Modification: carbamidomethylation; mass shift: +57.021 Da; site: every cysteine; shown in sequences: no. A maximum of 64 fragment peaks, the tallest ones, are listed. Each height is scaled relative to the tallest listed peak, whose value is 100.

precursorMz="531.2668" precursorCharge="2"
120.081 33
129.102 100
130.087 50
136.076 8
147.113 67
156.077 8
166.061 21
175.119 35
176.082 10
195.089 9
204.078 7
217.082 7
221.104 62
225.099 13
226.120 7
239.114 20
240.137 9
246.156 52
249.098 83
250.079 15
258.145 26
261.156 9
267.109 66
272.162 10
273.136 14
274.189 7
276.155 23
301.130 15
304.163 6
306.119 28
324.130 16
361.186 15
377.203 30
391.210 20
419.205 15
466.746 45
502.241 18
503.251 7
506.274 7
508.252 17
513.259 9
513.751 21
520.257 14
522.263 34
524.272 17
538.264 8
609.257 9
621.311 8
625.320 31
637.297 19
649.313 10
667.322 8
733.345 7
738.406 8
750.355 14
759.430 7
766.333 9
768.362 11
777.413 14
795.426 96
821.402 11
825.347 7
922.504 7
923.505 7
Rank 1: EHGLTFTEK (very strong, 99%)
Modifications: none; Formula: C47H72N12O16; Calculated monoisotopic mass: 1060.5189 Da; Explained intensity: 62%; Bond coverage: 8 of 8
Labelled peaks:
120.081  imm F
129.102  y1-H2O
130.087  y1-NH3
147.113  y1
195.089  int HG
239.114  a2
249.098  b2-H2O
258.145  y2-H2O
267.109  b2
272.162  int GLT
276.155  y2
306.119  b3-H2O
324.130  b3
377.203  y3
419.205  b4-H2O
466.746  y8^2
520.257  b5-H2O
522.263  precursor-H2O^2
524.272  y4
538.264  b5
625.320  y5
667.322  b6-H2O
738.406  y6
768.362  b7-H2O
777.413  y7-H2O
795.426  y7

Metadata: The proteins had been digested by trypsin. The mass spectrometer used for acquisition was Q Exactive HF.